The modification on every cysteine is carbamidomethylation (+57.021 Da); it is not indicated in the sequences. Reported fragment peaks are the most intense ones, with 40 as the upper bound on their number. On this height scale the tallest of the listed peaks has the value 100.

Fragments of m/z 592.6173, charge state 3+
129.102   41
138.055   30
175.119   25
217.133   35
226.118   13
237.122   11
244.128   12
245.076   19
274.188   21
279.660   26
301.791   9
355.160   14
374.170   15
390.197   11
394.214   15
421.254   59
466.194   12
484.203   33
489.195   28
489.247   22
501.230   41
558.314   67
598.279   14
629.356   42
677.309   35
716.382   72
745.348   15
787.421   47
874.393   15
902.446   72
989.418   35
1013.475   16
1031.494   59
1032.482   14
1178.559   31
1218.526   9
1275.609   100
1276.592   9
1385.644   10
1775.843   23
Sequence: KDEQPFEDASAHFVR (confidence 99%)
Modified residues: none; Molecular formula: C78H114N22O26; Calculated monoisotopic mass: 1774.8275 Da; Matched intensity: 81%; Cleavages seen: 12 of 14; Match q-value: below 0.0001; Source protein: FACT complex subunit (SMACR_03231, A0A8S8ZZT4); Residues: 418-432; Organism: Sordaria macrospora; Neutral mass: 1774.830 Da
Peak labels:
- 175.119: y1
- 274.188: y2
- 421.254: y3
- 558.314: y4
- 279.660: y4^2+
- 629.356: y5
- 716.382: y6
- 787.421: y7
- 394.214: y7^2+
- 902.446: y8
- 1031.494: y9
- 1178.559: y10
- 1275.609: y11
- 244.128: b2
- 501.230: b4
- 598.279: b5
- 745.348: b6
- 874.393: b7
- 989.418: b8
- 1218.526: b11
- 1013.475: y9-H2O
- 1385.644: y12-H2O
- 226.118: b2-H2O
- 355.160: b3-H2O
- 484.203: b4-NH3
- 1775.843: parent
- 245.076: int. DE
- 374.170: int. PFE
- 489.195: int. PFED

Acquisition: Taxonomy: Sordaria macrospora. Experimental condition: strain: R19027 (wild type); genotype: wild type; genome: PRJNA391581; material: mycelium; time: 7 days; medium: BMM liquid medium; method: trypsin digestion, pH 8. Protease: trypsin.